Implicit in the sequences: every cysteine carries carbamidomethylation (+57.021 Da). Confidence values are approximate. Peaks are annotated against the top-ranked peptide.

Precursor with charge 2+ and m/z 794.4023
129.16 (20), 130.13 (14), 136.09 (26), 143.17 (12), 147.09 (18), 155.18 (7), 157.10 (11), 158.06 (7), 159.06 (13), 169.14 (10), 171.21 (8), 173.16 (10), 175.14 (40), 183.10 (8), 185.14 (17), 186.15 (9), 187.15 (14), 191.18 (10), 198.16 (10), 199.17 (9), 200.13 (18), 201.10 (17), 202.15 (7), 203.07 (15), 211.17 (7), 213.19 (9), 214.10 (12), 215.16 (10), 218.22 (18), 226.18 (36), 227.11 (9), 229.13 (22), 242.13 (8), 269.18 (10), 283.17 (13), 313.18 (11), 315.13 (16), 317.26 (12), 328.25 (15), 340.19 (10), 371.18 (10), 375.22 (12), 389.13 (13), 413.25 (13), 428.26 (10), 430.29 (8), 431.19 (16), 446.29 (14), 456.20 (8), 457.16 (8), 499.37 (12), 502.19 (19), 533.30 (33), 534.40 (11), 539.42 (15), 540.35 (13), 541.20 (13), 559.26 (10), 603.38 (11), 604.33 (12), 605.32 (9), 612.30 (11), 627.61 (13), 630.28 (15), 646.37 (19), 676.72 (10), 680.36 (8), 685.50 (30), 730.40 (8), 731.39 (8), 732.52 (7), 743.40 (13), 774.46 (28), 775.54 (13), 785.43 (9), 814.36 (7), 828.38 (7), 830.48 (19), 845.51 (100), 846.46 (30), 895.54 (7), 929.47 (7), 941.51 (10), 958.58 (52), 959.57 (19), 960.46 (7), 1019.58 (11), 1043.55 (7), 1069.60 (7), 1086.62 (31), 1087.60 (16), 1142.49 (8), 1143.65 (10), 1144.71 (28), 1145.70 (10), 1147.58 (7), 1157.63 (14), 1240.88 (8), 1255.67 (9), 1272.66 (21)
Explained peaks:
157.10 → y(1)-H2O
175.14 → y(1) or a(2)
185.14 → b(2)-H2O
203.07 → b(2)
375.22 → y(3)
413.25 → b(4)-H2O
428.26 → y(4)-H2O
431.19 → b(4)
446.29 → y(4)
502.19 → b(5)
533.30 → y(5)
534.40 → y(5) iso1
612.30 → b(6)-H2O
630.28 → b(6)
646.37 → y(6)
743.40 → b(7)
774.46 → y(7)
775.54 → y(7) iso1
785.43 → p-H2O++
814.36 → b(8)
828.38 → y(8)-NH3
845.51 → y(8)
846.46 → y(8) iso1
941.51 → y(9)-NH3
958.58 → y(9)
959.57 → y(9) iso1
1069.60 → y(10)-NH3
1086.62 → y(10)
1087.60 → y(10) iso1
1157.63 → y(11)
1255.67 → y(12)-NH3
1272.66 → y(12)
Rank 1: SDIDAQIAQISAAER
How sure: near certain, 99%
Formula: C65H110N20O26
Share of listed intensity explained: 44%
Observed mass: 1586.790 Da
Order not fixed by the main ion series: S1-D2, A13-R15

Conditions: Biological source: Mycolicibacterium smegmatis. Recorded for this sample: material: whole cells; medium: Middlebrook 7H9; time: mid-exponential phase (OD600 0.8); genotype: wild type. Cleavage enzyme: trypsin. Instrument of acquisition: Orbitrap Fusion. Low-resolution MS/MS; allow 0.5 m/z on fragment masses.